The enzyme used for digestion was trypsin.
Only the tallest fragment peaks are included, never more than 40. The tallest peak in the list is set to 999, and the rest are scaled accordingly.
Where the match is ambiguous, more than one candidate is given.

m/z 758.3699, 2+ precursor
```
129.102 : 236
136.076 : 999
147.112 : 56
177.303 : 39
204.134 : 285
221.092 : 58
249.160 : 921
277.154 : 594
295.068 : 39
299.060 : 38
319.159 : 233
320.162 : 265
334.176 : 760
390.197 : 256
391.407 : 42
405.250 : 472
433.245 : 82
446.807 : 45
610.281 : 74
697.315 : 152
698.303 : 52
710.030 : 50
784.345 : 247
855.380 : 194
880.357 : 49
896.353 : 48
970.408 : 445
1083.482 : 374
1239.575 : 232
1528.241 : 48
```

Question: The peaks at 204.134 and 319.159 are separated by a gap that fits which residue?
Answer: The gap amounts to 115.025; the matching residue is asparagine (N) with deamidation at residue mass 115.027.

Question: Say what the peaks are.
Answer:
147.112  y1+ +K
204.134  y2+ +G
319.159  y3+ +N(deam)
390.197  y4+ +A
610.281  y6+ +GY
697.315  y7+ +S
784.345  y8+ +S
855.380  y9+ +A
970.408  y10+ +D
1083.482  y11+ +I
1239.575  y13+ +GV
277.154  b2+ +IY
334.176  b3+ +G
433.245  b4+ +V
129.102  y1-H2O+
249.160  a2+
405.250  a4+
221.092  YG internal
320.162  YGV internal
136.076  immonium Y

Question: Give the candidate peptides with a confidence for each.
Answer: IYGVIDASSGYAN(deam)GK
Confidence: 99%

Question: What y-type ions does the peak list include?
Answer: y1, y2, y3, y4, y6, y7, y8, y9, y10, y11 and y13.

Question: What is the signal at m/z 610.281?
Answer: m/z 610.281 is y6+: the last 6 residues (GYANGK), charge 1+.

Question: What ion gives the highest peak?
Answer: mz=136.076; ion=immonium Y; description=the immonium ion of tyrosine